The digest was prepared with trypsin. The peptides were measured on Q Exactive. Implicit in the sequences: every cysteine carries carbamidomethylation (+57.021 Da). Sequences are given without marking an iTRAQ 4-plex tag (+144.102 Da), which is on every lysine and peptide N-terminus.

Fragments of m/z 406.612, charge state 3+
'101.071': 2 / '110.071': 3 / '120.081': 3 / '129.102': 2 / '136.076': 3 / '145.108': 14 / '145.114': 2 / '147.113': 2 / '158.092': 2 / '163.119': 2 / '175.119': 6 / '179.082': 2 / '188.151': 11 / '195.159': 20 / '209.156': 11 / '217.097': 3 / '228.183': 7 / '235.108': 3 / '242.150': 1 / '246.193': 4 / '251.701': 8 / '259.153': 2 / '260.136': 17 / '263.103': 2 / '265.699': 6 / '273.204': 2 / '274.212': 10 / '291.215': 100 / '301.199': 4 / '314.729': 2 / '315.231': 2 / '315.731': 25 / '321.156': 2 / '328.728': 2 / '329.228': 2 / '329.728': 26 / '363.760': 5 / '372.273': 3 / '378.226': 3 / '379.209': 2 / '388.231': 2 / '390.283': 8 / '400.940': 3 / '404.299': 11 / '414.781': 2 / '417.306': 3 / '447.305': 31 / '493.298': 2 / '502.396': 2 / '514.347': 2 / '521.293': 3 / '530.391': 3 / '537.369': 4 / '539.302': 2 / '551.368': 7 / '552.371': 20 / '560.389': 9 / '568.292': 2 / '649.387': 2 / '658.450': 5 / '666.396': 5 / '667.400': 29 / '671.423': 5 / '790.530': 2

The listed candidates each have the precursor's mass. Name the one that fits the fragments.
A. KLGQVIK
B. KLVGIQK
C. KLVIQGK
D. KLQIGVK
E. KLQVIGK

KLQIGVK, listed as D. A count of matched b and y ions gives 6 for A, 6 for B, 6 for C, 11 for D and 8 for E.

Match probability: 90%
Peak identities:
mz,ion
101.071,Imm-Q
145.108,cleaved tag
209.156,b1++
242.150,internal LQ
265.699,b2++
273.204,y1-H2O
291.215,y1
329.728,b3++
372.273,y2-H2O
390.283,y2
400.940,prec-NH3+++
414.781,b5++
417.306,b1
447.305,y3
502.396,a2
530.391,b2
560.389,y4
658.450,b3
671.423,y5-NH3